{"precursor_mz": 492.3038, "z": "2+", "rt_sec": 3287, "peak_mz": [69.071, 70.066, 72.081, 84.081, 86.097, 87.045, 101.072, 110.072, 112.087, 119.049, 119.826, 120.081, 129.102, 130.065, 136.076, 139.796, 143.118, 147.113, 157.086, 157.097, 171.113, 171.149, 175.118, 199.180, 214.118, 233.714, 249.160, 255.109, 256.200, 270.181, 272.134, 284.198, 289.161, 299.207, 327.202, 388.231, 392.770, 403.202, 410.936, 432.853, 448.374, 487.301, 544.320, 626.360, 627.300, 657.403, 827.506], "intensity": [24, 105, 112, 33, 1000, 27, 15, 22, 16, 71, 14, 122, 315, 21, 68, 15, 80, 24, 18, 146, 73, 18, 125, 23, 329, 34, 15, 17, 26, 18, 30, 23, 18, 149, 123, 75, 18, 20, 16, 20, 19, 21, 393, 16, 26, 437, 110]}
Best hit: [+43.0058]-LGIIGVVNR
Match confidence: secure
Mods: carbamylation on the N-terminus; Intensity explained: 81%; Protein's organism: Homo sapiens; Precursor neutral mass: 982.593 Da; Order taken from the database: none
Identified fragments:
immonium V	72.081
immonium L/I	86.097
immonium R-NH3	112.087
a(1)	129.102
int(GI-CO)	143.118
b(1)	157.097
int(GI)	171.113
y(1)	175.118
b(2)	214.118
int(IGV)	270.181
y(2)-NH3	272.134
int(GII)	284.198
y(2)	289.161
a(3)	299.207
b(3)	327.202
y(3)	388.231
y(4)	487.301
y(5)	544.320
y(6)	657.403
y(8)	827.506

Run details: The sample was obtained from Homo sapiens. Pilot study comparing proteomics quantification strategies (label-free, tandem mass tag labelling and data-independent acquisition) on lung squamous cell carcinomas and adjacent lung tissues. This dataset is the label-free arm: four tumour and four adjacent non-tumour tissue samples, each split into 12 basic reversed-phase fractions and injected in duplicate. Conditions of this sample: material: lung tissue; clinical group: lung squamous cell carcinoma tumor; method: label-free LC-MS/MS, Q Exactive, basic reversed-phase fractionation; fraction: bRPLC fraction 07. Protease: trypsin. Fragmentation technique: HCD.